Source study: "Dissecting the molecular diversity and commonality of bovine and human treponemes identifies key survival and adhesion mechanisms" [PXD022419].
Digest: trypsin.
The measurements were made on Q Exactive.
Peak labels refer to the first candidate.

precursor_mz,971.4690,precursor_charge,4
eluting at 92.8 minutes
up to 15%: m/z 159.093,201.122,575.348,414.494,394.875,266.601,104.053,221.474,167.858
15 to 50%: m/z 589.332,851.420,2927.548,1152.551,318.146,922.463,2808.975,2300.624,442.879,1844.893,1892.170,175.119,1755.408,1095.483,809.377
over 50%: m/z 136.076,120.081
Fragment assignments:
| m/z | ion |
|---|---|
| 104.053 | imm M |
| 120.081 | imm F |
| 136.076 | imm Y |
| 159.093 | imm W |
| 175.119 | y1 |
| 201.122 | int VT |
| 589.332 | y5 |
| 851.420 | y7 |
| 922.463 | y8 |
| 1152.551 | b9 |
Match: HWHVEGMKFSTIHALTEGYYDEVTEAFDTIAER
Confidence: 60%
Observed mass: 3881.847 Da